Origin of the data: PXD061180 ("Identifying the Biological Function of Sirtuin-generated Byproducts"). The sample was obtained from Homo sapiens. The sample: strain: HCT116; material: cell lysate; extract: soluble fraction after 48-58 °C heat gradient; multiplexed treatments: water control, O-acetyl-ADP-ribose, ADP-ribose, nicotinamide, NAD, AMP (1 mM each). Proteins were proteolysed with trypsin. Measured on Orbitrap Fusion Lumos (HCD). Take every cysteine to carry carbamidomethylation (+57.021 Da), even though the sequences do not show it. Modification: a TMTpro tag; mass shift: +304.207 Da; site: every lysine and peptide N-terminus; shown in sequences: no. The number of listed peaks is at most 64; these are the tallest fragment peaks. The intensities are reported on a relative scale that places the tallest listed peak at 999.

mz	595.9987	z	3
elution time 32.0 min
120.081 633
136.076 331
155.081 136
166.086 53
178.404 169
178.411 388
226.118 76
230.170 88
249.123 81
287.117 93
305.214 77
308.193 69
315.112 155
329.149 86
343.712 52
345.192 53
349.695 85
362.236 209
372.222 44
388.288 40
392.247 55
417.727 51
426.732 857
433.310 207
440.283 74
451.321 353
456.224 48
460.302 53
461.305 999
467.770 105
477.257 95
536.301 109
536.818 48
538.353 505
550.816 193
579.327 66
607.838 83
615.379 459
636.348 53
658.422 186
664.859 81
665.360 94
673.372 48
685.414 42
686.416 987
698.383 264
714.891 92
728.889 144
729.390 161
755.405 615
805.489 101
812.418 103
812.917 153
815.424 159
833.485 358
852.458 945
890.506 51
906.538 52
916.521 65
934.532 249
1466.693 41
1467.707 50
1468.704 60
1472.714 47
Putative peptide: GVPGAFTPGCSK (99%)
Theoretical neutral mass: 1784.9740 Da
Share of listed intensity explained: 71%
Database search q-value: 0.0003
Protein: Peroxiredoxin-5, mitochondrial (PRDX5, P30044)
Protein positions: 91-102
Neutral mass: 1784.974 Da
Cleavage: one end was not made by the enzyme
Annotated peaks: y1 +K = 451.321, y2 +S = 538.353, y3 +C = 698.383, y3^2+ = 349.695, y4 +G = 755.405, y5 +P = 852.458, y5^2+ = 426.732, y6^2+ +T = 477.257, b1 +G = 362.236, b2 +V = 461.305, b4 +PG = 615.379, b5 +A = 686.416, b6 +F = 833.485, b7 +T = 934.532, y5-H2O^2+ = 417.727, b7-H2O = 916.521, a2 = 433.310, a5 = 658.422, a6 = 805.489, a7 = 906.538, internal PG = 155.081, internal PGA = 226.118, internal FT = 249.123, internal PGC = 315.112, immonium F = 120.081, whole tag = 305.214